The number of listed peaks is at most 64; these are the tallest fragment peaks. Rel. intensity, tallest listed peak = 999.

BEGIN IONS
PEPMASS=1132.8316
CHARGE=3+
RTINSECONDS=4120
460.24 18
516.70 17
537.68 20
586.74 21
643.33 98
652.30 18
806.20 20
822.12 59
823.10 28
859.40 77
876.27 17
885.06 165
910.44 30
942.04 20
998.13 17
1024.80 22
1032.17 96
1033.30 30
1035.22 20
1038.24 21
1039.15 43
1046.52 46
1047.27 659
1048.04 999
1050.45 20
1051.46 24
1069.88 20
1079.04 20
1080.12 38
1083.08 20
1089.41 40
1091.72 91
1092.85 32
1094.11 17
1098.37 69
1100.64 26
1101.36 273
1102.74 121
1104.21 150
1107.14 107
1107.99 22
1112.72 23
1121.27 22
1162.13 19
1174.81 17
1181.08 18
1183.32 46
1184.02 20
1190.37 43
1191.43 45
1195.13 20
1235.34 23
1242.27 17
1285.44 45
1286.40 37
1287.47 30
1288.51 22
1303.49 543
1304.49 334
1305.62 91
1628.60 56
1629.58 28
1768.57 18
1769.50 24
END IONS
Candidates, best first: {"[TMT6plex]-SC[Carbamidomethyl]AC[Carbamidomethyl]NPLGTIPGGNPC[Carbamidomethyl]DSETGYC[Carbamidomethyl]YC[Carbamidomethyl]K[TMT6plex]": 0.90}
Chemical formula: C134[13C]8H220N36[15N]2O48S5 | Calculated mass: 3395.4755 Da | Bond coverage: 8 of 25 | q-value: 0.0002 | Protein: Laminin subunit beta-1 (Lamb1, P02469) | Neutral mass: 3395.473 Da | Order not fixed by the main ion series: S1-N5, P6-L7, P11-G13, P15-Y22, C23-K26
Labelled peaks: b(10)-H2O²⁺ 643.33, b(5) 822.12, b(5)+i 823.10, y(4) 859.40, y(12)²⁺ 885.06, y(13)²⁺ 942.04, b(7) 1032.17, b(7)+i 1033.30, y(16)-H2O²⁺ 1038.24, y(16)²⁺ 1047.27, b(8) 1089.41, y(17)²⁺ 1104.21, b(9) 1190.37, b(10)-H2O 1285.44, b(10) 1303.49, b(10)+i 1304.49, b(14) 1628.60, b(14)+i 1629.58, y(12) 1768.57

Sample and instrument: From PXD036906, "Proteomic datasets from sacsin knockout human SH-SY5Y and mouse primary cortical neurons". The biological source of the sample is Mus musculus. Proteins were proteolysed with trypsin. Precursor fragmentation: CID. Low-resolution MS/MS; allow 0.5 m/z on fragment masses.